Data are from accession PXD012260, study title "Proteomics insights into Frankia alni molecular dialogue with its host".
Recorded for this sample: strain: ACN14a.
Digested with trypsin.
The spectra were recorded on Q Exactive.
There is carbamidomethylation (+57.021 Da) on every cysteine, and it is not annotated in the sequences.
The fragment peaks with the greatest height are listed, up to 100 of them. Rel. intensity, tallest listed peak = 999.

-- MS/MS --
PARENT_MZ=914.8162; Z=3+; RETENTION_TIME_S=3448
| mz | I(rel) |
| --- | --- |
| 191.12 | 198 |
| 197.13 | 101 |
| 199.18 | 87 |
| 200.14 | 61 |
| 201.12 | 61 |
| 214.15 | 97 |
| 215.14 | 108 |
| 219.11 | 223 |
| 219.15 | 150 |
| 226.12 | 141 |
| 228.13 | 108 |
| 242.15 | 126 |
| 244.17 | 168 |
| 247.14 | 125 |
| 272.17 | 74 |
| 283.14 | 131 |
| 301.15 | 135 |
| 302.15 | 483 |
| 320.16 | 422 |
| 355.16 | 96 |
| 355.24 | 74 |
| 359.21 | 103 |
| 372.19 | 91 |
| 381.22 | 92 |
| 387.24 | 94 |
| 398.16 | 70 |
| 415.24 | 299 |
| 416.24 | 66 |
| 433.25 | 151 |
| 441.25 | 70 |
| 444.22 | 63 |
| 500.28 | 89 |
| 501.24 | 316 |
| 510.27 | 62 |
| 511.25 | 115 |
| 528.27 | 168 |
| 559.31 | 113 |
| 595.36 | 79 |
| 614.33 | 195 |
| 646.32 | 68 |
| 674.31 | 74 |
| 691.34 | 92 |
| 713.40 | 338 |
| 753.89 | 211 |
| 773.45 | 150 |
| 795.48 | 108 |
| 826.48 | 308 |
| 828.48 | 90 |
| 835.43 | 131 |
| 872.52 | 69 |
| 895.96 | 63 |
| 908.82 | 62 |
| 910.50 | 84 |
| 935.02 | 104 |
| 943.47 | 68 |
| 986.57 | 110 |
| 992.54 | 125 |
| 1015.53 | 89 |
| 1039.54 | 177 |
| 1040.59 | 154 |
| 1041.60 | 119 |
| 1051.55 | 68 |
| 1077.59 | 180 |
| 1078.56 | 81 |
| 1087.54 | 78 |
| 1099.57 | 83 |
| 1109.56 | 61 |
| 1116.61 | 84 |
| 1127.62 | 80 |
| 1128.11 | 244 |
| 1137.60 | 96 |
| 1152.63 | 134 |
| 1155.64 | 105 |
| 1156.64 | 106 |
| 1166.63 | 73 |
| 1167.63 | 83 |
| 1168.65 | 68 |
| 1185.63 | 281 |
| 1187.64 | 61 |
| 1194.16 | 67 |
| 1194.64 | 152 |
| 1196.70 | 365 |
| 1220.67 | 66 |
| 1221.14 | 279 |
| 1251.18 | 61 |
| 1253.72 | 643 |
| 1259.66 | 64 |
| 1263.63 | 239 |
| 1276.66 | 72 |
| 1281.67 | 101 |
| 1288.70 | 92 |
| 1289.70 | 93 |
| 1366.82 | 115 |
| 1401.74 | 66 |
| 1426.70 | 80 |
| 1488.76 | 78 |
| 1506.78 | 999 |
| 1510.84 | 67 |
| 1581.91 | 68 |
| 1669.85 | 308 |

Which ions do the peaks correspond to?
244.17 = y2; 381.22 = y3; 191.12 = y3(2+); 595.36 = y5; 795.48 = y7; 910.50 = y8; 1039.54 = y9; 1152.63 = y10; 1281.67 = y11; 1506.78 = y13; 753.89 = y13(2+); 1669.85 = y14; 835.43 = y14(2+); 219.11 = b2; 320.16 = b3; 433.25 = b4; 1488.76 = y13-H2O; 302.15 = b3-H2O; 415.24 = b4-H2O; 908.82 = prec-H2O(3+); 301.15 = internal-SGGV

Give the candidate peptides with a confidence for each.
AFTIISGGVNIYPQEIEDSLTLHPK - 99%